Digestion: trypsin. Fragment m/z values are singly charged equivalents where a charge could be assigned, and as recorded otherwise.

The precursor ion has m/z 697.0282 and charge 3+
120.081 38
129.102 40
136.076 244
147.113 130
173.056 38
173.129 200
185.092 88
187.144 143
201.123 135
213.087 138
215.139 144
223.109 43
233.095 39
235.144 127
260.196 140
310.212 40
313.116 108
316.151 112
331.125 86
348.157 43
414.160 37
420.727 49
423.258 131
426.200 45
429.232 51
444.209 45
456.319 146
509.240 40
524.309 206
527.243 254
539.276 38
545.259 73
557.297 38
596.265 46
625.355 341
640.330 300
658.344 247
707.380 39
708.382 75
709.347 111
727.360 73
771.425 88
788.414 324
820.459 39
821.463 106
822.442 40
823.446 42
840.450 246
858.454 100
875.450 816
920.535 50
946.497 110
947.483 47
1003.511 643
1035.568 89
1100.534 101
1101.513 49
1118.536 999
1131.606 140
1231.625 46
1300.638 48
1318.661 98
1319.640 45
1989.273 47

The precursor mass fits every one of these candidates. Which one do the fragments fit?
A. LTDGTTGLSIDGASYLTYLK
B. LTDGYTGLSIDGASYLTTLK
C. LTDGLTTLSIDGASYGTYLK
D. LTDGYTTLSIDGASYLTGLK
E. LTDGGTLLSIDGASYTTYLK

E. Ion matches (b and y): 5 for A, 3 for B, 5 for C, 3 for D and 19 for E.

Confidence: 99%
Ion assignments: 129.102 is y1-H2O | 136.076 is immonium Y | 147.113 is y1 | 173.056 is int. DG | 173.129 is int. LS-CO | 187.144 is a2 | 201.123 is int. LS | 215.139 is b2 | 260.196 is y2 | 316.151 is int. SID | 331.125 is int. TDGG | 423.258 is y3 | 426.200 is b5-H2O | 429.232 is int. LSID | 444.209 is b5 | 524.309 is y4 | 527.243 is b6-H2O | 545.259 is b6 | 625.355 is y5 | 640.330 is b7-H2O | 658.344 is b7 | 771.425 is b8 | 788.414 is y6 | 823.446 is y15^2 | 840.450 is b9-H2O | 858.454 is b9 | 875.450 is y7 | 946.497 is y8 | 1003.511 is y9 | 1100.534 is y10-H2O | 1101.513 is y10-NH3 | 1118.536 is y10 | 1231.625 is y11 | 1300.638 is y12-H2O | 1318.661 is y12